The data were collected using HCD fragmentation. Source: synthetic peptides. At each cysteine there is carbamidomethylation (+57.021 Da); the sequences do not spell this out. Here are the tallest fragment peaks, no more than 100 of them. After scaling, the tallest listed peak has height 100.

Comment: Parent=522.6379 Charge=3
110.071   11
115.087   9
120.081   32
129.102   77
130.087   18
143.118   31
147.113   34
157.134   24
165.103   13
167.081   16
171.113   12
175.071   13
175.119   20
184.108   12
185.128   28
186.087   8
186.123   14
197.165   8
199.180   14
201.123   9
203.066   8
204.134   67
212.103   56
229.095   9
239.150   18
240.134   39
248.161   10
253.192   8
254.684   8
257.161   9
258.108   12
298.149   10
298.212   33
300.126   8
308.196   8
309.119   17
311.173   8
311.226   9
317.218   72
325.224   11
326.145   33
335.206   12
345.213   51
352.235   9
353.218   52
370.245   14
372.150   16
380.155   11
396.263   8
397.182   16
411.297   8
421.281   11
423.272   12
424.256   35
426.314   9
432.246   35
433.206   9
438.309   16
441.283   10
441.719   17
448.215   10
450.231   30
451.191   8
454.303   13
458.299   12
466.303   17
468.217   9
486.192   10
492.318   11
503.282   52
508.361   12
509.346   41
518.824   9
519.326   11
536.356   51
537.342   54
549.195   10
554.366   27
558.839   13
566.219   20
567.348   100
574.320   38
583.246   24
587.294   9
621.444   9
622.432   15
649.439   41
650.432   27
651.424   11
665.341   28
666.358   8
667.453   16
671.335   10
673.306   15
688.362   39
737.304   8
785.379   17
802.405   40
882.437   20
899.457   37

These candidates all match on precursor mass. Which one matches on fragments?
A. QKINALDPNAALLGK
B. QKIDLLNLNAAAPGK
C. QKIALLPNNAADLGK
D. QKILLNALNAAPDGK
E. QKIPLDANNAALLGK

Answer: C
b and y ions with a match: 5 for A, 4 for B, 15 for C, 4 for D and 5 for E.

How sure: firm
Matched peaks:
120.081 b2-H2O^2
129.102 y1-H2O
130.087 y1-NH3
143.118 int LG-CO
147.113 y1
157.134 int IA-CO
171.113 int LG
184.108 int PN-CO
185.128 int IA
186.087 int NA
186.123 y2-H2O
204.134 y2
212.103 int PN
229.095 int NN
239.150 b2-H2O
240.134 b2-NH3
257.161 b2
258.108 int AAD
298.212 int IAL
317.218 y3
325.224 b6-H2O^2
326.145 int PNN
352.235 b3-H2O
353.218 b3-NH3
370.245 b3
372.150 int NAAD
397.182 int PNNA
411.297 int IALL
423.272 b4-H2O
424.256 b4-NH3
432.246 y4
441.283 b4
441.719 y9-NH3^2
450.231 y9^2
468.217 int PNNAA
503.282 y5
536.356 b5-H2O
537.342 b5-NH3
554.366 b5
574.320 y6
583.246 int PNNAAD
649.439 b6-H2O
667.453 b6
671.335 y7-NH3
688.362 y7
785.379 y8-NH3
802.405 y8
882.437 y9-NH3
899.457 y9